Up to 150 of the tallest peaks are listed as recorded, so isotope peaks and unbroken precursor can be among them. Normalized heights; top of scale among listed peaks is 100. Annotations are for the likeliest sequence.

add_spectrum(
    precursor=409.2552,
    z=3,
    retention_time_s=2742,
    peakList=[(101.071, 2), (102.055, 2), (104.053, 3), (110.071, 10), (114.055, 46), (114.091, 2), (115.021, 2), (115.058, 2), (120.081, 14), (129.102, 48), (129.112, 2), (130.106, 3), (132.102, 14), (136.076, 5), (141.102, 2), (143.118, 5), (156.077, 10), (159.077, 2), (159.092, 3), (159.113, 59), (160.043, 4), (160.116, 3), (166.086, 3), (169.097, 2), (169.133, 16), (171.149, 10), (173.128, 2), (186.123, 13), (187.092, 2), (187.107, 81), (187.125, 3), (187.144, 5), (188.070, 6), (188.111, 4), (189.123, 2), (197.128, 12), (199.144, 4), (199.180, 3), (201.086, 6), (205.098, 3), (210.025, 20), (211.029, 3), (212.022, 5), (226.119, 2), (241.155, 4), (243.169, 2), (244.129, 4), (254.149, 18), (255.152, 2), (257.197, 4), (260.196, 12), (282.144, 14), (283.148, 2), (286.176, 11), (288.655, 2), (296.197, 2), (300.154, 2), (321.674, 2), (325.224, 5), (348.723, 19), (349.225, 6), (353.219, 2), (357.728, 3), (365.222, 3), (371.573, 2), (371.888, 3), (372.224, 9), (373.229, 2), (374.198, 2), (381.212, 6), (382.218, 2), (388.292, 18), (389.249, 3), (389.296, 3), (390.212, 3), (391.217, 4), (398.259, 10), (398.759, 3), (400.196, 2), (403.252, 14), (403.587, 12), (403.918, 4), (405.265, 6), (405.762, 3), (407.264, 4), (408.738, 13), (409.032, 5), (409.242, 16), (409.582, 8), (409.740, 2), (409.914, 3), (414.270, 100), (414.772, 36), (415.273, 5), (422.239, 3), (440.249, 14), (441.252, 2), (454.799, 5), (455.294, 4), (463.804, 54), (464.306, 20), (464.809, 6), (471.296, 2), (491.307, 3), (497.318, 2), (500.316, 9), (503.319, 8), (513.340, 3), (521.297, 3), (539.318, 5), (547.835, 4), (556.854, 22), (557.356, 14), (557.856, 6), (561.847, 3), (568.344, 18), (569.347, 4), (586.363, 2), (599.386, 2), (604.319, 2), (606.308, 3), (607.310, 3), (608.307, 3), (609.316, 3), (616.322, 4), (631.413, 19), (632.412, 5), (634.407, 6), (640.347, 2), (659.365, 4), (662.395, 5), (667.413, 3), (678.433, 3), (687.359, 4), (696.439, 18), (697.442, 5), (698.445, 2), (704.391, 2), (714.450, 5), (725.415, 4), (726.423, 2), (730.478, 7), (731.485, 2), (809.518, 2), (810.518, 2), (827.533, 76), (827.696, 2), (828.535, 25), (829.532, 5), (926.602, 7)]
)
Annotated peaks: 132.102: y1 +L; 260.196: y2 +K; 388.292: y3 +K; 503.319: y4 +D; 631.413: y5 +K; 730.478: y6 +V; 827.533: y7 +P; 414.270: y7++; 926.602: y8 +V; 463.804: y8++; 513.340: y9++ +V; 556.854: y10++ +S; 371.573: y10+++; 114.055: b1 +[Acetyl]-A; 201.086: b2 +S; 300.154: b3 +V; 547.835: b10++; 114.091: y1-H2O; 243.169: y2-NH3; 809.518: y7-H2O; 405.265: y7-H2O++; 405.762: y7-NH3++; 454.799: y8-H2O++; 455.294: y8-NH3++; 282.144: b3-H2O; 381.212: b4-H2O; 353.219: b7-H2O++; 539.318: b10-NH3++; 403.252: precursor-H2O+++; 159.113: internal SV-CO; 169.097: internal SV-H2O; 169.133: internal VP-CO; 171.149: internal VV-CO; 187.107: internal SV; 197.128: internal VP; 199.144: internal VV; 244.129: internal KD; 257.197: internal KK; 286.176: internal SVV; 296.197: internal VVP; 325.224: internal PVK; 372.224: internal KDK; 440.249: internal PVKD; 500.316: internal KDKK; 568.344: internal PVKDK; 696.439: internal PVKDKK; 115.058: b1 isotope; 160.116: internal SV-CO isotope; 283.148: b3-H2O isotope; 373.229: internal KDK isotope; 382.218: b4-H2O isotope; 389.296: y3 isotope; 403.587: precursor-H2O+++ isotope; 403.918: precursor-H2O+++ 2nd isotope; 414.772: y7++ isotope; 415.273: y7++ 2nd isotope; 441.252: internal PVKD isotope; 464.306: y8++ isotope; 464.809: y8++ 2nd isotope; 557.356: y10++ isotope; 557.856: y10++ 2nd isotope; 569.347: internal PVKDK isotope; 632.412: y5 isotope; 697.442: internal PVKDKK isotope; 698.445: internal PVKDKK 2nd isotope; 731.485: y6 isotope; 828.535: y7 isotope; 829.532: y7 2nd isotope
Best candidate: [Acetyl]-ASVVPVKDKKL
Posterior probability: 99%
Mods: acetylation on the N-terminus
Molecular formula: C56H100N14O16
Cleavages seen: 10 of 10
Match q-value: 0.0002
Source protein: Isoform 2 of ATP synthase F(0) complex subunit f, mitochondrial (ATP5MF, P56134-2)
Location: 2-12
Species: Homo sapiens
Measured neutral mass: 1224.744 Da

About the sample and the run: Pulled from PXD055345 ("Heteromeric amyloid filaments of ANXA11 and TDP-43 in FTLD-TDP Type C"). organism=Homo sapiens. Experimental condition: material: prefrontal cortex, sarkosyl-insoluble filament extract; clinical group: FTLD-TDP type C; extract: sarkosyl-insoluble, chymotrypsin digest; fraction: 3. Proteolysis was carried out with chymotrypsin. The mass spectrometer used was Q Exactive Plus, with HCD as the fragmentation method.